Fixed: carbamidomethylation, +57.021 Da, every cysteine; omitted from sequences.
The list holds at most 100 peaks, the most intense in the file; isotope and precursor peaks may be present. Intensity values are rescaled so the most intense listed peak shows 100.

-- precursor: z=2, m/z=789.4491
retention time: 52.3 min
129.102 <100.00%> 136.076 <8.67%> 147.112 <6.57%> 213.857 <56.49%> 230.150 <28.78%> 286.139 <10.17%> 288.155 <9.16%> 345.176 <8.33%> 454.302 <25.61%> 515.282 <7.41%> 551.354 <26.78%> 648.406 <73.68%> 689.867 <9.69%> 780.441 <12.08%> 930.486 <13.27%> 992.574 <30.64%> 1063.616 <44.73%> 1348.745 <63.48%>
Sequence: TKN[Deamidated]GIAGSSLPPPPIK - 0.99
Chemical formula: C71H120N18O22
Monoisotopic mass: 1576.8825 Da
Mass error: +0.8 ppm
Share of listed intensity explained: 86%
Neutral mass: 1576.884 Da
Residues the ladder does not order: T1-K2, G4-I5, G7-L10, P13-I15
Assignments: 147.112 is y1+, 454.302 is y4+, 551.354 is y5+, 648.406 is y6+, 992.574 is y10+, 1063.616 is y11+, 1348.745 is y14+, 230.150 is b2+, 345.176 is b3+, 515.282 is b5+, 930.486 is b10+, 129.102 is y1-H2O+, 780.441 is parent-H2O++, 286.139 is internal-N[Deamidated]GI, 288.155 is internal-SSL

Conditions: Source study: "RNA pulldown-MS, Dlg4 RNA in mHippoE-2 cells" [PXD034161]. Source organism: Mus musculus. Recorded for this sample: strain: mHippoE-2; material: hippocampal cell line lysate; extract: RNA pulldown, streptavidin-agarose, biotin elution. Peptides were generated by digestion with trypsin. Mass spectrometer: Q Exactive HF.